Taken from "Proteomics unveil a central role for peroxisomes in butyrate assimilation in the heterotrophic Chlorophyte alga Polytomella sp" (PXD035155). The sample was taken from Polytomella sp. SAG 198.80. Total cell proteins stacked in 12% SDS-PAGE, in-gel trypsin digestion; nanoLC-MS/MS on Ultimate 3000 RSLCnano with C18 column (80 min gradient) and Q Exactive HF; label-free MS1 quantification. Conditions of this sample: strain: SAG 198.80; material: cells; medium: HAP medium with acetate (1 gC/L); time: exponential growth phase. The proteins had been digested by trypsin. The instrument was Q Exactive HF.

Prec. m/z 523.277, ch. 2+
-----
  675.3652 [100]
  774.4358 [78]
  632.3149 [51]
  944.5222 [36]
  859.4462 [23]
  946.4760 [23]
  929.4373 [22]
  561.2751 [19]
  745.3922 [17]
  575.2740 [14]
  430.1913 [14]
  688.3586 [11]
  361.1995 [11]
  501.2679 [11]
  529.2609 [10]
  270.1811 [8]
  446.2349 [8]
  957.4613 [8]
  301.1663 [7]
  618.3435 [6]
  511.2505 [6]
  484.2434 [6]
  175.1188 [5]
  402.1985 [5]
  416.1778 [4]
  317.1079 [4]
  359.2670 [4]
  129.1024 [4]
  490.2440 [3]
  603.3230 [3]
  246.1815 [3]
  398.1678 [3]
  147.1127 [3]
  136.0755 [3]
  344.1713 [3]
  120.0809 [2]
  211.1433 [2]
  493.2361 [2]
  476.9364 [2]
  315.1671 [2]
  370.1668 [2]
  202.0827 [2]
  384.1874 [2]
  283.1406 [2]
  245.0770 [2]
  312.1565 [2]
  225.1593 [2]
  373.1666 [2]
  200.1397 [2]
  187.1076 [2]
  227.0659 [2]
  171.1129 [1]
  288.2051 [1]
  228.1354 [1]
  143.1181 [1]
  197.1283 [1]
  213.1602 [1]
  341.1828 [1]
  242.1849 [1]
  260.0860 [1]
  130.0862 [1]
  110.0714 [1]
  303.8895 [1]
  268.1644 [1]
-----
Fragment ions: 175.1188 y1, 187.1076 b2, 283.1406 b3-H2O, 315.1671 int SNL, 344.1713 y2-NH3, 361.1995 y2, 490.2440 y3, 561.2751 y4, 632.3149 y5, 745.3922 y6, 859.4462 y7, 929.4373 y8-NH3, 946.4760 y8
Ranking:
1. VSNLAAEWR, probability 99%
Modifications: none; Chemical formula: C46H72N14O14; Explained intensity: 31%; Bonds covered: 8 of 8; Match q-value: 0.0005; Neutral mass: 1044.539 Da; Residues whose order the peaks leave open: none